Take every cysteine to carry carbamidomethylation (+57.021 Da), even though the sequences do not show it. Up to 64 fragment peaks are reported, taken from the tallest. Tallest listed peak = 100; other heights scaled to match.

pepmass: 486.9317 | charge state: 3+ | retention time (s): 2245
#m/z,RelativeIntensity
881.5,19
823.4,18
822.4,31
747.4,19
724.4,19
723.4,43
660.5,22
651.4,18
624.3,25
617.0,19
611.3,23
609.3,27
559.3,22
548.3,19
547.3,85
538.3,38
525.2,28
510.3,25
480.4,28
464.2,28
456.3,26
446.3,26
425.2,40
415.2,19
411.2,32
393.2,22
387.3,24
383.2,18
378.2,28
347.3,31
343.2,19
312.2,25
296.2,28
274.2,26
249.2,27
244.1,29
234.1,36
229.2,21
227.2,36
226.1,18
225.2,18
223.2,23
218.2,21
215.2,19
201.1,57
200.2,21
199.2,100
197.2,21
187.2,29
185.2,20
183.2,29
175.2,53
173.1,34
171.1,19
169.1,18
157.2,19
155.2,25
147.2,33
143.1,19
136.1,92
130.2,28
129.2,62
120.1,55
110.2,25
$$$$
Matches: {"ILDASHVVVFCAK": "firm"}
PTMs: only the fixed ones; Elemental formula: C66H107N17O18S; Monoisotopic mass: 1457.7701 Da; Matched intensity: 33%; Backbone bonds with an ion: 10 of 12; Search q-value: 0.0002; Species: Escherichia coli
Identified fragments:
147.2: y1
218.2: y2
378.2: y3
525.2: y4
624.3: y5
723.4: y6
822.4: y7
480.4: y8++
559.3: y10++
617.0: y11++
227.2: b2
129.2: y1-H2O
201.1: y2-NH3
199.2: a2
120.1: imm. F
724.4: y6 iso1
823.4: y7 iso1

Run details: Sample source (organism): Escherichia coli. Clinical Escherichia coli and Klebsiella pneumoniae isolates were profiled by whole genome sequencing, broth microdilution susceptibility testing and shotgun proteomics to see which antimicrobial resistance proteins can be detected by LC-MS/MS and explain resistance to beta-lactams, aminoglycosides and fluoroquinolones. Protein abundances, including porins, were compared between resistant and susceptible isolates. Sample details: material: cell pellet; medium: Mueller-Hinton II broth; time: overnight culture. The peptides come from proteins digested with trypsin. Measured on Orbitrap Fusion Lumos (HCD). Fragment m/z values are accurate only to about 0.5.